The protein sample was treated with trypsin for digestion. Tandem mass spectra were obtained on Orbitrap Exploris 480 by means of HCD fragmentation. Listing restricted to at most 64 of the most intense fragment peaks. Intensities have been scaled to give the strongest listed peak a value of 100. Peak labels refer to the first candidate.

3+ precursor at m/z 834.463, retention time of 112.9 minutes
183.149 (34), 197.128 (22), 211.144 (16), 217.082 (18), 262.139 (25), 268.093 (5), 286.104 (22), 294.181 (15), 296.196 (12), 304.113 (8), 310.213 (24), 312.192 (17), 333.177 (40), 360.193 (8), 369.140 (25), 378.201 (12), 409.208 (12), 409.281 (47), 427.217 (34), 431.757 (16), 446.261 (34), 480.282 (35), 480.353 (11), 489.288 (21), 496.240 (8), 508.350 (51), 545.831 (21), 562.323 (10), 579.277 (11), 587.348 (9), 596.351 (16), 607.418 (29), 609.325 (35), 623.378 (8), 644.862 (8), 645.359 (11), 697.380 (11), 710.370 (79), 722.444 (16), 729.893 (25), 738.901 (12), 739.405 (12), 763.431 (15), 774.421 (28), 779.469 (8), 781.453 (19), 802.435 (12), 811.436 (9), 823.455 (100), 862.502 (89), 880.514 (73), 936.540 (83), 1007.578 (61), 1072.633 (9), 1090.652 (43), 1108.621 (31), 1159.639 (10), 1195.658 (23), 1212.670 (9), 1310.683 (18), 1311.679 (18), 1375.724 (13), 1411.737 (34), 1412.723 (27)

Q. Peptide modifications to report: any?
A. No reportable modification.

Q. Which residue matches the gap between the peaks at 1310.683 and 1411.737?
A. The gap amounts to 101.054; the matching residue is threonine (T) at residue mass 101.048.

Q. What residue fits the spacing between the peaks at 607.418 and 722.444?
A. With a residue mass of 115.027, aspartate (D) matches the gap of 115.026.

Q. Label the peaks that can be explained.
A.
mz,ion
823.46,y7
862.50,b9-18
936.54,y8
710.37,y6
880.51,b9
1007.58,y9
508.35,b5
409.28,b4
1090.65,b11
333.18,y3
609.33,y5
183.15,internal-PI-28
427.22,internal-PITD
446.26,y4
1411.74,y13
1108.62,y10
607.42,b6
262.14,y2
310.21,internal-PVL
1195.66,y11
286.10,internal-TDS-18
197.13,b2
1311.68,y12 13C
217.08,internal-TD
1310.68,y12
312.19,internal-TPI
211.14,internal-PI
722.44,b7
294.18,internal-TPI-18
378.20,internal-LTY
296.20,b3
802.44,y15-18(2+)
480.35,a5
1072.63,b11-18
811.44,y15(2+)
779.47,b8
360.19,internal-LTY-18
623.38,internal-PVLVVD
304.11,internal-TDS

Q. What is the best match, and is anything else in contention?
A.
1. VPVLVVDGTPITDSTAILTYLADK | 95%

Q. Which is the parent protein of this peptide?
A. Glutathione S-transferase, N-terminal domain (Pden_2769, A1B5Q9), residues 47 to 70.

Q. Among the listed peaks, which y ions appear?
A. y2, y3, y4, y5, y6, y7, y8, y9, y10, y11, y12, y13 and y15.

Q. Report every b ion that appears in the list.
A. b2, b3, b4, b5, b6, b7, b8, b9 and b11.

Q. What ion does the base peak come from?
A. The annotation at m/z 823.455 is y7, which stands for the last 7 residues (LTYLADK), charge 1+.